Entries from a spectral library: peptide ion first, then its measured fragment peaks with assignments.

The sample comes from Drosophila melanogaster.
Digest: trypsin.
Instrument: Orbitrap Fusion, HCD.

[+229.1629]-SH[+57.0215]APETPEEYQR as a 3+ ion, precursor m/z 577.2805
```text
110.071	6 "imm. H"
112.087	4 "imm. R-NH3"
116.070	6
136.075	20 "imm. Y"
154.061	4
158.092	7 "y1-NH3"
167.092	8
175.119	29 "y1"
181.097	7 "internal TP-H2O"
199.107	20 "internal TP"
227.102	30 "internal PE"
227.960	9
230.170	15 "whole tag"
242.147	49
256.144	74 "b2(2+)"
269.124	4
277.665	100
286.150	8 "y2-NH3"
291.663	52 "b3(2+)"
292.129	4 "internal YQ"
303.176	4 "y2"
310.139	5 "internal PET-H2O"
317.202	6 "b1"
326.192	42
328.150	9 "internal PET"
340.189	5 "b4(2+)"
356.145	22 "internal PEE"
376.276	7
390.713	49
404.710	37 "b5(2+)"
411.192	7 "y6(2+)"
424.215	5
432.186	3
432.232	7
433.221	7
437.224	7
441.237	8
446.229	32 "b6-H2O(2+)"
455.234	9 "b6(2+)"
466.240	20 "y3"
481.748	4
483.288	5 "a2"
491.214	4
511.282	31 "b2"
519.208	7 "internal PEEY"
554.324	48 "a3"
568.283	5 "b8(2+)"
582.319	47 "b3"
595.283	25 "y4"
706.313	8 "y5-H2O"
707.308	3
724.324	29 "y5"
780.418	10 "a5"
804.351	7 "y6-NH3"
808.414	13 "b5"
821.377	77 "y6"
878.397	7
881.465	4
891.453	6 "b6-H2O"
904.415	4 "y7-H2O"
922.425	14 "y7"
1033.455	6 "y8-H2O"
1051.468	6 "y8"
1148.520	10 "y9"
```
Estimated confidence: 0.90